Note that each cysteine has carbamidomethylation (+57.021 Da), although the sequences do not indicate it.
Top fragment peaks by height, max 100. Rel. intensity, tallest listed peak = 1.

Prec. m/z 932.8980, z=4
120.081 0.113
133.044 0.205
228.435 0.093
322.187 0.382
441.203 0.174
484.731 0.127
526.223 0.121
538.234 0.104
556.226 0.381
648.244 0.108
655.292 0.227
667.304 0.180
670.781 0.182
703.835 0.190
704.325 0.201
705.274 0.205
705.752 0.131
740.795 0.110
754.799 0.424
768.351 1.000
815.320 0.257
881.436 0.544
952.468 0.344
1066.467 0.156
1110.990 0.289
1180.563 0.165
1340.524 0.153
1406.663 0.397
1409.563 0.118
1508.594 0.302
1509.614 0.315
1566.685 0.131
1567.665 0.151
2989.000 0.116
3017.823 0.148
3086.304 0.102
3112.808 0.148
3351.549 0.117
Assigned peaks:
322.187: y2+ +FR
667.304: y5+ +ETD
768.351: y6+ +T
881.436: y7+ +I
952.468: y8+ +A
1180.563: y10+ +NN
655.292: y11++ +E
1406.663: y12+ +P
703.835: y12++
1566.685: y13+ +C
1110.990: y19++
648.244: b11++
705.274: b12++ +N
1508.594: b13+ +V
754.799: b13++
526.223: int(PENNA)
556.226: int(PDIDD)
120.081: imm(F)
133.044: imm(C(cam))
Suggested sequence: GDICKDDFDNDNVPDIDDVCPENNAITETDFR
Confidence: 90%
Modified residues: only the fixed ones
Chemical formula: C153H230N42O63S2
Theoretical neutral mass: 3727.5526 Da
Bonds covered: 12 of 31
Measured neutral mass: 3727.563 Da
Stretches of unproven order: G1-D11, P14-V19, E28-D30, F31-R32

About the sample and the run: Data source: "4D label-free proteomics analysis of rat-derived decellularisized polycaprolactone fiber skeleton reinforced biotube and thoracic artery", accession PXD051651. Origin (species): Rattus norvegicus. Sample conditions: material: decellularized polycaprolactone fiber reinforced biotube. Enzyme: trypsin. The instrument in this experiment was Orbitrap Fusion; ions were fragmented by HCD.